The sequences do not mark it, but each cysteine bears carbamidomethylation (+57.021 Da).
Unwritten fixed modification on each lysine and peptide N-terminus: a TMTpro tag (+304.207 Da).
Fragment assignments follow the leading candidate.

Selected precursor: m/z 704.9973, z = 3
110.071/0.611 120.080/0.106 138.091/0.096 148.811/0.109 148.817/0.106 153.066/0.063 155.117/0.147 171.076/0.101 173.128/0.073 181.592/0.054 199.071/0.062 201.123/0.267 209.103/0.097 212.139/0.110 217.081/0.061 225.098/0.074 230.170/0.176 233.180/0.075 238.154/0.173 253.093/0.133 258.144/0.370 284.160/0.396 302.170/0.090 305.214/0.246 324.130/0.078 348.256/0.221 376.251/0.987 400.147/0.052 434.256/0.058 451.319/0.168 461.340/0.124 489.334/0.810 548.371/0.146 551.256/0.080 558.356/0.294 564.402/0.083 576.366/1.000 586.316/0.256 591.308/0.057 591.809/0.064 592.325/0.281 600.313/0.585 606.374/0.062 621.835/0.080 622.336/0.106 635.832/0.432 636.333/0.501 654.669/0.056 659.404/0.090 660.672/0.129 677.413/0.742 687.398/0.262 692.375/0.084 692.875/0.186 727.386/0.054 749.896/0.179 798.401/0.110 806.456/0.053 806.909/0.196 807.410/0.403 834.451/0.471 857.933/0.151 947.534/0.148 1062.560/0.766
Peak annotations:
mz,ion
376.251,b1 +A
489.334,b2 +I
576.366,b3 +S
834.451,b5 +EE
947.534,b6 +L
1062.560,b7 +D
600.313,b8 2+ +H
635.832,b9 2+ +A
692.375,b10 2+ +L
806.909,b12 2+ +ND
558.356,b3-H2O
687.398,b4-H2O
591.308,b8-H2O 2+
798.401,b12-NH3 2+
348.256,a1
461.340,a2
548.371,a3
806.456,a5
173.128,int IS-CO
199.071,int SE-H2O
201.123,int IS
209.103,int HA
217.081,int SE
225.098,int DH-CO
253.093,int DH
324.130,int DHA
110.071,immonium H
305.214,cleaved tag
591.809,b8-H2O 2+ M+1
636.333,b9 2+ M+1
Best hit: AISEELDHALNDM[Oxidation]TSM[Oxidation]
Confidence: very strong, 99%
Modified residues: oxidation on M13 and oxidation on M16; Calculated mass: 2111.9676 Da; Intensity explained: 63%; Backbone bonds with an ion: 10 of 15; Residues whose order the peaks leave open: N11-D12, M13-M16

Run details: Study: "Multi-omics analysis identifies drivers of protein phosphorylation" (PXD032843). The sample was sourced from Mus musculus. Sample conditions: strain: Collaborative Cross strains (mixed in multiplex); material: heart; treatment: fasted 6 hours; extract: Fe-NTA phosphopeptide enrichment; multiplexed samples: male and female mice of 58 Collaborative Cross strains plus pooled reference. The sample was digested using trypsin. Spectra were acquired by HCD fragmentation.